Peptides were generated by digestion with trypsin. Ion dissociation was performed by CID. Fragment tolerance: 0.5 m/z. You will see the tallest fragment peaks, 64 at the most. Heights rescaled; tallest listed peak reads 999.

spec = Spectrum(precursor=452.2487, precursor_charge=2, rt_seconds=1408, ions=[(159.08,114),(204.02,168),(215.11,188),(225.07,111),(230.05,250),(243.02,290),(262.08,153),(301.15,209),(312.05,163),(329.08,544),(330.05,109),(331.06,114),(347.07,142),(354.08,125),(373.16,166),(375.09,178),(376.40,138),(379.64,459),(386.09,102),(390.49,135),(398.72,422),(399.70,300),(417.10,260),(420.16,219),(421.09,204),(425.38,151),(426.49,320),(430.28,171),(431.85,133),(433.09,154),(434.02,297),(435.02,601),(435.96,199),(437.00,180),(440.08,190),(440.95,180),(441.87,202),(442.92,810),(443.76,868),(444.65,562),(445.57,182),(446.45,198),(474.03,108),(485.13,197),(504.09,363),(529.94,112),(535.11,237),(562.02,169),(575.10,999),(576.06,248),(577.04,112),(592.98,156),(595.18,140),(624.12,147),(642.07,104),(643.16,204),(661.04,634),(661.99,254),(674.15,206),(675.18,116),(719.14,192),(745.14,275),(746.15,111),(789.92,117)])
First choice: SAAVAEISR
Match confidence: 0.99
Mods: none
Monoisotopic mass: 902.4821 Da
Precursor error: +0.8 ppm
Intensity explained: 30%
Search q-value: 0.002
Order taken from the database: S1-A2, S8-R9
Marked peaks:
y2+ +SR	262.08
y3+ +I	375.09
y4+ +E	504.09
y5+ +A	575.10
y6+ +V	674.15
y7+ +A	745.14
y7++	373.16
b2+ +SA	159.08
b3+ +A	230.05
b4+ +V	329.08
b7+ +AEI	642.07
b7-H2O+	624.12
p-H2O++	442.92
y5+ M+1	576.06
y6+ M+1	675.18
y7+ M+1	746.15